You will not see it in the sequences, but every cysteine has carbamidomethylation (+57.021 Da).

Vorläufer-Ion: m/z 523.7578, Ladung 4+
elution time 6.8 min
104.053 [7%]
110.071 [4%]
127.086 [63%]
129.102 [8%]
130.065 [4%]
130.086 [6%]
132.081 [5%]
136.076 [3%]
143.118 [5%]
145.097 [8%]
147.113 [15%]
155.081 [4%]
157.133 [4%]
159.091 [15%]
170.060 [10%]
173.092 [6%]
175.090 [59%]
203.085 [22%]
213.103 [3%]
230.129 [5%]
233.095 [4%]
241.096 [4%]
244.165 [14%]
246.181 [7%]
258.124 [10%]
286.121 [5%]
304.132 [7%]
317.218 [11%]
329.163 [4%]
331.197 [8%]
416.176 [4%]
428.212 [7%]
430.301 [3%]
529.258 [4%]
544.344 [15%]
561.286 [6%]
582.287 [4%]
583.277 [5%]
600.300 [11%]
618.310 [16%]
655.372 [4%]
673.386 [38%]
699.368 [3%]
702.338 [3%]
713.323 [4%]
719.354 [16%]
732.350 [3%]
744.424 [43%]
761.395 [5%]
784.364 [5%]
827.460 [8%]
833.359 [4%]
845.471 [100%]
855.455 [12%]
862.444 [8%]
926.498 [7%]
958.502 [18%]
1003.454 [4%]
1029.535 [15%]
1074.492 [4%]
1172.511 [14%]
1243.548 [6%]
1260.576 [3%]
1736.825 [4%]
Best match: WAVSEVQHHDAITGTESPK (0.99)
Bonds covered: 8 of 18; Stretches of unproven order: W1-A2, V3-A11, T15-E16
What each peak is:
110.07	imm. H
129.10	y1-H2O
130.09	y1-NH3
147.11	y1
159.09	imm. W
230.13	a2
244.17	y2
258.12	b2
331.20	y3
561.29	y5
600.30	y6-H2O
618.31	y6
702.34	y7-NH3
719.35	y7
1172.51	b10-NH3
1243.55	b11-NH3
1260.58	b11

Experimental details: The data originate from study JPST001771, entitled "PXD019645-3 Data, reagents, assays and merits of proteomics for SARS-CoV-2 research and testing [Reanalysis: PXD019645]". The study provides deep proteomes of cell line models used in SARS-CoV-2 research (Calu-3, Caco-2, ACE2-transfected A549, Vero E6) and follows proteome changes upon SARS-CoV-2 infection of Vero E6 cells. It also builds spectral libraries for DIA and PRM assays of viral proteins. Recorded for this sample: material: cells. Enzymatic digestion was performed using trypsin. Spectra from Orbitrap Fusion Lumos.